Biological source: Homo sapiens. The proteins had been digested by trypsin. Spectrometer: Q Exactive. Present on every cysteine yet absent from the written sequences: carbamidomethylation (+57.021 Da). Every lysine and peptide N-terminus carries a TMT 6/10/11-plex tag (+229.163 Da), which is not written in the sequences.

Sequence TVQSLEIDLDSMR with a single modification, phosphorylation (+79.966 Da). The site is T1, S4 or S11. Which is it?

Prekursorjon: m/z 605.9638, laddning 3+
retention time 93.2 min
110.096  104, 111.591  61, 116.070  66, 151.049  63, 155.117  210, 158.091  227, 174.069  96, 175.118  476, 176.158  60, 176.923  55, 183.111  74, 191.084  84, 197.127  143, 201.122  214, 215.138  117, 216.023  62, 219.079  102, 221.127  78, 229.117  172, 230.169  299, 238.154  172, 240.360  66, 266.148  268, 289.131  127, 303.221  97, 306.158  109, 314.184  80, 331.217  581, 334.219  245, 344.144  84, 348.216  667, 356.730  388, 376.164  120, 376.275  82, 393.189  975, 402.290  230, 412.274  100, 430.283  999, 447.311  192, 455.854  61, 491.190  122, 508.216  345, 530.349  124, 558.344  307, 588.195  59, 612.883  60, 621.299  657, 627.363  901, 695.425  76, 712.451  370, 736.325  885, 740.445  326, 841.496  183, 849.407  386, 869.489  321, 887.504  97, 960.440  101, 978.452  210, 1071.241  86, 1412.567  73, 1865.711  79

The modification is assigned to S4: TVQS(+79.97)LEIDLDSMR. S4 fits b1 at 331.217, b2 at 430.283 and b3 at 558.344; the alternative, T1, fails to. Looking at y3 at 393.189, y5 at 621.299 and y6 at 736.325, the match is with S4, not with S11.

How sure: almost certain, 99%
Fragment assignments: y1-NH3 at 158.091 | y1 at 175.118 | int. SM-CO at 191.084 | int. ID-CO at 201.122 | int. SM at 219.079 | int. ID at 229.117 | whole tag at 230.169 | y2-NH3 at 289.131 | a1 at 303.221 | y2 at 306.158 | b1 at 331.217 | int. DLD at 344.144 | y3-NH3 at 376.164 | y3 at 393.189 | a2 at 402.290 | b2-H2O at 412.274 | b2 at 430.283 | y4-NH3 at 491.190 | y4 at 508.216 | a3 at 530.349 | b3 at 558.344 | y5 at 621.299 | b4-H3PO4 at 627.363 | y6 at 736.325 | b5-H3PO4 at 740.445 | y7 at 849.407 | b6-H3PO4 at 869.489 | y8-H2O at 960.440 | y8 at 978.452